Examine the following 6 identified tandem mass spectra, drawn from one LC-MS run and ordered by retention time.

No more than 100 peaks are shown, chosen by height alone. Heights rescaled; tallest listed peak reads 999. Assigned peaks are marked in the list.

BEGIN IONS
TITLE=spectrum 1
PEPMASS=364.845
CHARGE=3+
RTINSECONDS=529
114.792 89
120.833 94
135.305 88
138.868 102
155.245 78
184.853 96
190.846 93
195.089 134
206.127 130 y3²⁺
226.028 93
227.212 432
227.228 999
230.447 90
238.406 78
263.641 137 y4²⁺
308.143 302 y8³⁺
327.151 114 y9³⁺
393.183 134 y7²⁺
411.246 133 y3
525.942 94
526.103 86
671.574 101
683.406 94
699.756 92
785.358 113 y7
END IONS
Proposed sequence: LGHGSDDHVR (prob. 90%)
Monoisotopic mass: 1091.5108 Da | From protein: E3 ubiquitin-protein ligase HERC2 isoform X1 (herc2, A0AC58JVE2) | Location: 4226-4235 | Organism: Danio rerio | Order not shown by the fragments: G4-D6, H8-R10

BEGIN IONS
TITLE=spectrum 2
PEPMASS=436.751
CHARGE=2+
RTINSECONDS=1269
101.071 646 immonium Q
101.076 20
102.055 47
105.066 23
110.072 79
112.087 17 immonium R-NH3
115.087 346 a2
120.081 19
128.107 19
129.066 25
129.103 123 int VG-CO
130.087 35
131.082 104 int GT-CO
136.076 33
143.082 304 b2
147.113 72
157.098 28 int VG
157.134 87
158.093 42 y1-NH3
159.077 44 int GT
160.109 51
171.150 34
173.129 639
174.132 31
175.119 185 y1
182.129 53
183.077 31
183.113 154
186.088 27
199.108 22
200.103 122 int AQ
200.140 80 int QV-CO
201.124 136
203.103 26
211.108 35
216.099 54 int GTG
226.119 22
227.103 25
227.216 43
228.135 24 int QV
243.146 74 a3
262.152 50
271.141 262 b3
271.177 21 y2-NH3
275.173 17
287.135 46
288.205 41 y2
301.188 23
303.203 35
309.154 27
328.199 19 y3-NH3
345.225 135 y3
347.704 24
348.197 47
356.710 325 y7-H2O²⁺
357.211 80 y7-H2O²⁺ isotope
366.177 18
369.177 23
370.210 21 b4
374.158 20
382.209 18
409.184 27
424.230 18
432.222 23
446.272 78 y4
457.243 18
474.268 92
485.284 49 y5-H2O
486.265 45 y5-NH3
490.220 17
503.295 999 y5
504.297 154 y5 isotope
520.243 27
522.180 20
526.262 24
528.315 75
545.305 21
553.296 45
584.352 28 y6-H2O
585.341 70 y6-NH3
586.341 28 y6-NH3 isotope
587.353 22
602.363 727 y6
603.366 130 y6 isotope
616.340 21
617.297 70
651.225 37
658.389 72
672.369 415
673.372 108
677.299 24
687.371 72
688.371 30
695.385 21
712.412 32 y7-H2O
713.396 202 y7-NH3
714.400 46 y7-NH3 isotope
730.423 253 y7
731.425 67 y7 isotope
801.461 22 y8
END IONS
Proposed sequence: AAQVGTGIR (prob. 99%)
Monoisotopic mass: 871.4876 Da | From protein: Macrophage-capping protein (scin, Q1LYK7) | Location: 188-196 | Organism: Danio rerio | Order not shown by the fragments: none

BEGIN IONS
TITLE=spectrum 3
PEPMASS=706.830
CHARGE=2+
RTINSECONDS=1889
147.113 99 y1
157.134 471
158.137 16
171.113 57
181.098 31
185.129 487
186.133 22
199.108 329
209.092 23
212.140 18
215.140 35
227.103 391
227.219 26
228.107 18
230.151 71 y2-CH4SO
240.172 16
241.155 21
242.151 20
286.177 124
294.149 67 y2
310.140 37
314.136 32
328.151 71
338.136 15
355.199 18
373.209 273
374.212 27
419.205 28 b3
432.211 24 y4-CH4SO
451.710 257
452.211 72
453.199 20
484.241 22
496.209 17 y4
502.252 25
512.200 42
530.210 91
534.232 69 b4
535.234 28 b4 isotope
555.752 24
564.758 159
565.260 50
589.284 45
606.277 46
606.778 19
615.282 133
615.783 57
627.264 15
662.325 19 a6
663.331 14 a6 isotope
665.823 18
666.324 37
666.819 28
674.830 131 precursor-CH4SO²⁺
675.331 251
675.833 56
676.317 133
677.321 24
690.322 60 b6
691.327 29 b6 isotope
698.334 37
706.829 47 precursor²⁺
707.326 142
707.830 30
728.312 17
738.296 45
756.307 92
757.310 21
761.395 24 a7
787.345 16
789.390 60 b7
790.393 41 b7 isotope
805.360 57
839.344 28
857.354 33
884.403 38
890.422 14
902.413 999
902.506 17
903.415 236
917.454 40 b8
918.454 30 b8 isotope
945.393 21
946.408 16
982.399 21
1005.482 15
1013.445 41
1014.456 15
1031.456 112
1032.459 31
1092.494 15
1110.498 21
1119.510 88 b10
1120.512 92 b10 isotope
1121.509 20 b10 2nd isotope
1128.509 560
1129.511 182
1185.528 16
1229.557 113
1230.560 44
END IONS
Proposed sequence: RFDDGVVQSDM[+15.9949]K (prob. 90%)
Monoisotopic mass: 1411.6402 Da | From protein: Heat shock cognate 71 kDa protein (hspa8, Q6NYR4) | Location: 77-88 | Organism: Danio rerio | Order not shown by the fragments: R1-D3, G5-V6, S9-D10

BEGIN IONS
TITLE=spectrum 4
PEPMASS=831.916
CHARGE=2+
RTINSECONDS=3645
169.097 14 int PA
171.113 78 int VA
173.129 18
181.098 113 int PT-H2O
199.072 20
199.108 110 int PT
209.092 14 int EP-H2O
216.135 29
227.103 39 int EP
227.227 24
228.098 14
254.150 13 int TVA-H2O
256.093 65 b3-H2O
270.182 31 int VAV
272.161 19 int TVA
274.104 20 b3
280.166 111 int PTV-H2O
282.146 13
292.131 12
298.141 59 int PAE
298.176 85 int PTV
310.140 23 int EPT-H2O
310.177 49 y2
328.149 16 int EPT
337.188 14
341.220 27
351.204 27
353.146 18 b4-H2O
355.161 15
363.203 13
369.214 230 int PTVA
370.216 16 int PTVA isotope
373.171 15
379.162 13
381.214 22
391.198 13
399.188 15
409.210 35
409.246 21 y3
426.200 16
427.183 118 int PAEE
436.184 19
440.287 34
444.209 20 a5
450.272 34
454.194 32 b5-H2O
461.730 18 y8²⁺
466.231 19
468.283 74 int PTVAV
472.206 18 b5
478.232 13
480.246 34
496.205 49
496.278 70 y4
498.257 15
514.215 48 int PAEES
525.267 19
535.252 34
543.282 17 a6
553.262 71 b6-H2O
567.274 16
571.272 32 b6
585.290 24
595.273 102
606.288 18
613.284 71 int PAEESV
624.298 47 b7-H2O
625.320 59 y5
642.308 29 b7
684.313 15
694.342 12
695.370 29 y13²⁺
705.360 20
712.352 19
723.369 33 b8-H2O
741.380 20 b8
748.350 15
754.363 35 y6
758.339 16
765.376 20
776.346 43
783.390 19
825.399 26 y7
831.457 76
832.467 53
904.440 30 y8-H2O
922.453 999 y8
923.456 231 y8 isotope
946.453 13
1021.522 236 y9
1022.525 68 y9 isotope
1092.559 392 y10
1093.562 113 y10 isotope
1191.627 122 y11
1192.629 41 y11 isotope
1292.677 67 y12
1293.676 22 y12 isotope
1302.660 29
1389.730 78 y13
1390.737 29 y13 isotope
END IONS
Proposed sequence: GSEPTVAVPAEESVYK (prob. 99%)
Monoisotopic mass: 1661.8148 Da | From protein: General vesicular transport factor p115 (uso1, Q7ZW40) | Location: 821-836 | Organism: Danio rerio | Order not shown by the fragments: G1-E3, Y15-K16

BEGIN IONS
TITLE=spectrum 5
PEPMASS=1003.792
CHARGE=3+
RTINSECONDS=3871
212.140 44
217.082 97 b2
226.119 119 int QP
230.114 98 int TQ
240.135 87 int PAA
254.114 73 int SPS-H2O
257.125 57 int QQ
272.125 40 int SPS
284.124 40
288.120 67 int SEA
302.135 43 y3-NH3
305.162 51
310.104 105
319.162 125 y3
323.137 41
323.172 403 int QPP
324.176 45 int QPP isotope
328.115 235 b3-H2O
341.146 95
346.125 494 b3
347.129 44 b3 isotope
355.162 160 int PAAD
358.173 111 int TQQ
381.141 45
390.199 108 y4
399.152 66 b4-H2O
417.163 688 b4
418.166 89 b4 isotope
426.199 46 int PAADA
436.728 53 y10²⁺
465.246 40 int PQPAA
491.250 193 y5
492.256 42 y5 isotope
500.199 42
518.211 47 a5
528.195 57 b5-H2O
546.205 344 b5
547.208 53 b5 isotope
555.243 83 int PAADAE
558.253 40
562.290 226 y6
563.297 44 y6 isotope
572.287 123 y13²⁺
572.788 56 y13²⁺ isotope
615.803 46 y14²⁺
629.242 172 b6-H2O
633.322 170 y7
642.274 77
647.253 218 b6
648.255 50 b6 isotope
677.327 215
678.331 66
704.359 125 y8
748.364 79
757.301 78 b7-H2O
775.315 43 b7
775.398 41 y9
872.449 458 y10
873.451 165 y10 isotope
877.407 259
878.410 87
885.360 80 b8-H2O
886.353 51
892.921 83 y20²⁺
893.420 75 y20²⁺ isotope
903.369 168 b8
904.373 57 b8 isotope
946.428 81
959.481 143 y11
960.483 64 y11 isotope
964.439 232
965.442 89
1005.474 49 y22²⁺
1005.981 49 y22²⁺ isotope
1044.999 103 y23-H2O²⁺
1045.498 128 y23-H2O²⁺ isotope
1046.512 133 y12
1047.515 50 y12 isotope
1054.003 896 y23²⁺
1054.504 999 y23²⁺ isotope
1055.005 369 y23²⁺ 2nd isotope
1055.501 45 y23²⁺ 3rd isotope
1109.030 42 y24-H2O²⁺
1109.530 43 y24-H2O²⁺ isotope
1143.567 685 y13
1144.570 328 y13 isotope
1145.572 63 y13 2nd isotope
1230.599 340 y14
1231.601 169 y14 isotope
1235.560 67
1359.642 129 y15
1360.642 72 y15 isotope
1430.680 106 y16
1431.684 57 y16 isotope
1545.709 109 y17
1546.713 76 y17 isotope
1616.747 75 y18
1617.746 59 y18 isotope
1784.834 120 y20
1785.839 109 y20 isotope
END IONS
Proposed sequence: [+42.0106]-SSEAETQQPPQPAADAESPSSPAAAATAGDK (prob. 99%)
Monoisotopic mass: 3008.3483 Da | From protein: Y-box-binding protein 1 (ybx1, B5DE31) | Location: 2-32 | Organism: Danio rerio | Order not shown by the fragments: S1-S2, P10-Q11, P12-A13, G29-K31

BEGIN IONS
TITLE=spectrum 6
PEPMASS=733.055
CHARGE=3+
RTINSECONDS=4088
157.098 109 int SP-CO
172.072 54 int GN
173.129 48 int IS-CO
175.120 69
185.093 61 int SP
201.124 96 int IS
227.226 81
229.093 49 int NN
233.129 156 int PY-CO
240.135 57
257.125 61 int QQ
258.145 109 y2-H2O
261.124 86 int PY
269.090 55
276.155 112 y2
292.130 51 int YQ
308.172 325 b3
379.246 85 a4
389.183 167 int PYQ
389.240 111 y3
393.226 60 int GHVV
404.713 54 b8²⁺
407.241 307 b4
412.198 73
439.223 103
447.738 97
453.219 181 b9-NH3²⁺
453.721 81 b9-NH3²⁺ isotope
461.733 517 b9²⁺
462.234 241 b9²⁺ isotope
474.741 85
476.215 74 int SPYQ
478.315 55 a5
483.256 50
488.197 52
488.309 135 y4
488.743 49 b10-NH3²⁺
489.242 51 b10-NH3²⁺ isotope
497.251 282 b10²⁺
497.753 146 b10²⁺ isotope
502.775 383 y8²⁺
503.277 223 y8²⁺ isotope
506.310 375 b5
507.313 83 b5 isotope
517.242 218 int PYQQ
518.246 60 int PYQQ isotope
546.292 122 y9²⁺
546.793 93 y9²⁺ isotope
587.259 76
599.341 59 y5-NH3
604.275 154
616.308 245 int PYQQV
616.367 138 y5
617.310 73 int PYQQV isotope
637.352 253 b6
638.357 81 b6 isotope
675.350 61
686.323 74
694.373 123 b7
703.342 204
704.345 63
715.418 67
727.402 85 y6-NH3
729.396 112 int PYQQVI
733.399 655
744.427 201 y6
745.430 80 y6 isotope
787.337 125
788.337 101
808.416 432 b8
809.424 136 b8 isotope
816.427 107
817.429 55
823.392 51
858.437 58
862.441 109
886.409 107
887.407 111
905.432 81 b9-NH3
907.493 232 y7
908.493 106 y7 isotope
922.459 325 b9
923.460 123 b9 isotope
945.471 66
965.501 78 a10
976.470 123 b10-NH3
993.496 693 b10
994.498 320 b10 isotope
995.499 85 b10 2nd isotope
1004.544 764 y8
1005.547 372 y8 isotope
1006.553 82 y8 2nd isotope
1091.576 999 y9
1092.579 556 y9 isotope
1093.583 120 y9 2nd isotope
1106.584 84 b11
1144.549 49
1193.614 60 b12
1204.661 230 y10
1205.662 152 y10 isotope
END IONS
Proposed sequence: LGHVVMGNNAISPYQQVIEK (prob. 99%)
Monoisotopic mass: 2196.1361 Da | From protein: Eukaryotic translation initiation factor 3 subunit E-A (eif3ea, Q6DRI1) | Location: 389-408 | Organism: Danio rerio | Order not shown by the fragments: L1-H3, E19-K20

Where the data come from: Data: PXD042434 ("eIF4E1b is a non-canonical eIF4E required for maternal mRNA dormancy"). Biological source: Danio rerio. The protease used was trypsin. Fragmentation by HCD.